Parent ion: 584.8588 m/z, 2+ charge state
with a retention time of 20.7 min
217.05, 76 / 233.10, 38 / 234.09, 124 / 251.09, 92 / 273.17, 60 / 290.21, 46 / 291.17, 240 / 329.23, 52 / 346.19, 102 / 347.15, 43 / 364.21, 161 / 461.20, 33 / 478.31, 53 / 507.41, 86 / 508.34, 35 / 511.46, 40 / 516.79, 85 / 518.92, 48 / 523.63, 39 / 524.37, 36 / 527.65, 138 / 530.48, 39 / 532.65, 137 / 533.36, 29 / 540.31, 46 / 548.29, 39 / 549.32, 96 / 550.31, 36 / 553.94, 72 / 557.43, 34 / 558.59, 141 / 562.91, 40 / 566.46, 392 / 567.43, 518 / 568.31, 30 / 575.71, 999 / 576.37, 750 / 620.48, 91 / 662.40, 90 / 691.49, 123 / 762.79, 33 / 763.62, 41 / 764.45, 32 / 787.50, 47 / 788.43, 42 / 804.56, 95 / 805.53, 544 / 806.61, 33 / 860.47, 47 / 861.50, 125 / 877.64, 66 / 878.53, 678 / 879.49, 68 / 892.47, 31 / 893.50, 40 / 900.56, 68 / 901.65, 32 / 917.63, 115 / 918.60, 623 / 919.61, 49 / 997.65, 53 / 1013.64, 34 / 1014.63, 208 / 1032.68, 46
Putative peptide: NK(+8)LNALTDK(+8)K(+8)
ID confidence: confident
Mods: a heavy SILAC label on K2, a heavy SILAC label on K9 and a heavy SILAC label on K10; Molecular formula: C31[13C]18H89N9[15N]6O16; Monoisotopic mass: 1167.7038 Da; Bond coverage: 8 of 9; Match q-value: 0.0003; From protein: Small ribosomal subunit protein uS3 (rpsC, A6QJ86); Protein positions: 88-97; Taxon: Staphylococcus aureus; Order not shown by the fragments: N1-K2
What each peak is:
217.05, 76 "unknown" / 233.10, 38 "b2-H2O" / 234.09, 124 "b2-NH3" / 251.09, 92 "b2" / 273.17, 60 "y2-H2O" / 290.21, 46 "unknown" / 291.17, 240 "y2" / 329.23, 52 "unknown" / 346.19, 102 "b3-H2O or y6^2" / 347.15, 43 "unknown" / 364.21, 161 "b3" / 461.20, 33 "b4-NH3" / 478.31, 53 "b4" / 507.41, 86 "y4" / 508.34, 35 "y4 isotope" / 511.46, 40 "unknown" / 516.79, 85 "unknown" / 518.92, 48 "unknown" / 523.63, 39 "unknown" / 524.37, 36 "unknown" / 527.65, 138 "unknown" / 530.48, 39 "unknown" / 532.65, 137 "unknown" / 533.36, 29 "unknown" / 540.31, 46 "unknown" / 548.29, 39 "unknown" / 549.32, 96 "b5" / 550.31, 36 "b5 isotope" / 553.94, 72 "unknown" / 557.43, 34 "unknown" / 558.59, 141 "unknown" / 562.91, 40 "unknown" / 566.46, 392 "unknown" / 567.43, 518 "unknown" / 568.31, 30 "unknown" / 575.71, 999 "parent-H2O^2" / 576.37, 750 "unknown" / 620.48, 91 "y5" / 662.40, 90 "b6" / 691.49, 123 "y6" / 762.79, 33 "unknown" / 763.62, 41 "b7" / 764.45, 32 "unknown" / 787.50, 47 "y7-H2O" / 788.43, 42 "unknown" / 804.56, 95 "unknown" / 805.53, 544 "y7" / 806.61, 33 "y7 isotope" / 860.47, 47 "b8-H2O" / 861.50, 125 "b8-NH3" / 877.64, 66 "unknown" / 878.53, 678 "b8" / 879.49, 68 "b8 isotope" / 892.47, 31 "unknown" / 893.50, 40 "unknown" / 900.56, 68 "y8-H2O" / 901.65, 32 "unknown" / 917.63, 115 "unknown" / 918.60, 623 "y8" / 919.61, 49 "y8 isotope" / 997.65, 53 "b9-NH3" / 1013.64, 34 "unknown" / 1014.63, 208 "b9" / 1032.68, 46 "unknown"

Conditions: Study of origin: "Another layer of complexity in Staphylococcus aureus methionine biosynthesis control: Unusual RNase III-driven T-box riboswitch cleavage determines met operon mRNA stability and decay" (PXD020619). The analysed material came from Staphylococcus aureus subsp. aureus str. Newman. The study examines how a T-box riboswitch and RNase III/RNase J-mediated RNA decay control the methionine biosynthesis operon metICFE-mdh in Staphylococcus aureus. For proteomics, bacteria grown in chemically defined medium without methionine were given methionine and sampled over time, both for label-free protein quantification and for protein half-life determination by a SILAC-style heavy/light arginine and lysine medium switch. Peptides were generated by digestion with trypsin. Acquired with CID fragmentation. Fragment masses are of low resolution, good to about 0.5 m/z.